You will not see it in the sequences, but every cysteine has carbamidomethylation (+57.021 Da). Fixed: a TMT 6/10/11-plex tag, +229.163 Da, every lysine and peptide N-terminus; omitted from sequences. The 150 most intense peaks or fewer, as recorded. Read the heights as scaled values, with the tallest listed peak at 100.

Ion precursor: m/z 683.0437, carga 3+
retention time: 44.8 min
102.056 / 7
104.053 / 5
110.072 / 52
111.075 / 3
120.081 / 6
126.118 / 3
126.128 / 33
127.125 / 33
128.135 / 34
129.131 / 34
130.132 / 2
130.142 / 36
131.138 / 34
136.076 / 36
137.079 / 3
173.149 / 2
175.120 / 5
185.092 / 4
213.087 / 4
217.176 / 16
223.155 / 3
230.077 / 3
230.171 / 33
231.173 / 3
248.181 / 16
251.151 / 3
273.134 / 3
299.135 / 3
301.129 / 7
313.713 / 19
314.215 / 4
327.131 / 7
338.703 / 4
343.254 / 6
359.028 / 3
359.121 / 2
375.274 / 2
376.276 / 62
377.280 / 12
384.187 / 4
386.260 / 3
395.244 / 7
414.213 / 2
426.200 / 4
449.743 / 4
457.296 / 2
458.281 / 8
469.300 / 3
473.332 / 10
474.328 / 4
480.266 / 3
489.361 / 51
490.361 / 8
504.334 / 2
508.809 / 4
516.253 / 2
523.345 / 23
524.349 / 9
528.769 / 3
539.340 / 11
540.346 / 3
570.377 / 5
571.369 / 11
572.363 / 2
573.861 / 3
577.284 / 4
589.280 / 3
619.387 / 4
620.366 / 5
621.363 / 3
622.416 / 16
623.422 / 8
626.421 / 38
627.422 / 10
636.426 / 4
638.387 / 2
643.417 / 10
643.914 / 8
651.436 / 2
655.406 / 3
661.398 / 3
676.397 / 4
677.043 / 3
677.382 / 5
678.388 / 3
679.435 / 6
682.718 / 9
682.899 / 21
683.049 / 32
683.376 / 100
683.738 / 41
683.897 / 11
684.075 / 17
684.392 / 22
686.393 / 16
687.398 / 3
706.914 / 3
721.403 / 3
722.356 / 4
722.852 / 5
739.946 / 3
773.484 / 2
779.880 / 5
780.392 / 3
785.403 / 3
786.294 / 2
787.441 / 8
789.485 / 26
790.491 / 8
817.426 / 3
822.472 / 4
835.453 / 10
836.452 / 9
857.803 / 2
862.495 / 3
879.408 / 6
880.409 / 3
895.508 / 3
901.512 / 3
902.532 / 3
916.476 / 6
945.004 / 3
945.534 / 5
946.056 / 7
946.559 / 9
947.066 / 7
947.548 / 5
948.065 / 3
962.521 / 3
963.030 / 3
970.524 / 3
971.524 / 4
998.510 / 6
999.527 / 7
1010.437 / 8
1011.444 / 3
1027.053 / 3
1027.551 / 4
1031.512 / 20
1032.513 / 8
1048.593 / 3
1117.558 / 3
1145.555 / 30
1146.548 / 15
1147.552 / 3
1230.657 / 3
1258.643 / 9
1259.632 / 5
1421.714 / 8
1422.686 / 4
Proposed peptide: IDLDTEDNIYHLK
Probability: 99%
Formula: C86[13C]8H149N19[15N]2O29
Calculated monoisotopic mass: 2046.1039 Da
From protein: Oxysterol-binding protein (Osbpl7, A0ABK0L2K0)
Protein's organism: Rattus norvegicus
Residues the ladder does not order: none
Fragment ions: 102.056 -> E immonium | 110.072 -> H immonium | 111.075 -> H immonium isotope | 126.118 -> reporter ion | 126.128 -> reporter ion | 127.125 -> reporter ion | 128.135 -> reporter ion | 129.131 -> reporter ion | 130.132 -> reporter ion | 130.142 -> reporter ion | 131.138 -> reporter ion | 136.076 -> Y immonium | 137.079 -> Y immonium isotope | 223.155 -> int HL-CO | 230.077 -> int DN | 230.171 -> whole tag | 231.173 -> whole tag isotope | 251.151 -> int HL | 273.134 -> int YH-CO | 301.129 -> int YH | 313.713 -> y3++ | 314.215 -> y3++ isotope | 343.254 -> b1 | 359.121 -> int EDN | 376.276 -> y1 | 377.280 -> y1 isotope | 395.244 -> y4++ | 414.213 -> int IYH | 458.281 -> b2 | 489.361 -> y2 | 490.361 -> y2 isotope | 508.809 -> y6++ | 571.369 -> b3 | 626.421 -> y3 | 627.422 -> y3 isotope | 677.043 -> prec-H2O+++ | 677.382 -> prec-H2O+++ isotope | 686.393 -> b4 | 687.398 -> b4 isotope | 779.880 -> b11++ | 787.441 -> b5 | 789.485 -> y4 | 790.491 -> y4 isotope | 916.476 -> b6 | 1031.512 -> b7 | 1032.513 -> b7 isotope | 1117.558 -> a8 | 1145.555 -> b8 | 1146.548 -> b8 isotope | 1147.552 -> b8 2nd isotope | 1258.643 -> b9 | 1421.714 -> b10

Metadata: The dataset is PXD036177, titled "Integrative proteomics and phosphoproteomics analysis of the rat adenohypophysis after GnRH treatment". The sample originates from Rattus norvegicus. The sample: material: adenohypophysis; multiplexed conditions: negative control and GnRH (gonadorelin) treated. The peptides result from digestion with trypsin. Fragmentation: HCD; instrument: Q Exactive HF.